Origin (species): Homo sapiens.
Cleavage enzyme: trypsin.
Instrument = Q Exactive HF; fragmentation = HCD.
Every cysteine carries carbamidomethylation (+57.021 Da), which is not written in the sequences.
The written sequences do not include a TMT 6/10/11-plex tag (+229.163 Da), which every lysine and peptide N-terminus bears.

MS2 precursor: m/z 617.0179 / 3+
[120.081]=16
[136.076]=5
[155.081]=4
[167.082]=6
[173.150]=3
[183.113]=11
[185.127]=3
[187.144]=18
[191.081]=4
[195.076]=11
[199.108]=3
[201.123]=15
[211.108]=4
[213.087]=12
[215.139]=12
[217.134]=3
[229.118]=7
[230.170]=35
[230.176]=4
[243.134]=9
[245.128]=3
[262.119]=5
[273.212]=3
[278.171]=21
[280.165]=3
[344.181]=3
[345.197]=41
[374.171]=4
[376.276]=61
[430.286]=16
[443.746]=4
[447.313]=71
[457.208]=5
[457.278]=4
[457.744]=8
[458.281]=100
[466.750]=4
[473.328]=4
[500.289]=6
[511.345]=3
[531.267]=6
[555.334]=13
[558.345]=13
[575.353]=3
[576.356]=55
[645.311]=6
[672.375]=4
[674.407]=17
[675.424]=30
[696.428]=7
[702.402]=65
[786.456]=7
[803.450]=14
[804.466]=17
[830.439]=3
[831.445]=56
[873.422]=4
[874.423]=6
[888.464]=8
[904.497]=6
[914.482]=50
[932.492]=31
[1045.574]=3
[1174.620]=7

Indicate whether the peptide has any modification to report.
None.

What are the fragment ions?
376.28,y1
447.31,y2
576.36,y3
675.42,y4
804.47,y5
345.20,b1
458.28,b2
555.33,b3
702.40,b4
831.45,b5
932.49,b6
1045.57,b7
1174.62,b8
558.35,y3-H2O
280.17,y3-NH3²⁺
786.46,y5-H2O
914.48,b6-H2O
430.29,a2
674.41,a4
803.45,a5
904.50,a6
187.14,int. TL-CO
201.12,int. EV-CO
211.11,int. EV-H2O
215.14,int. TL
217.13,int. PF-CO
229.12,int. EV
243.13,int. LE
245.13,int. PF
344.18,int. ETL
374.17,int. PFE
120.08,imm F
230.17,intact tag

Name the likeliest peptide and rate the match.
DLPFETLEVEAK - very high, 99%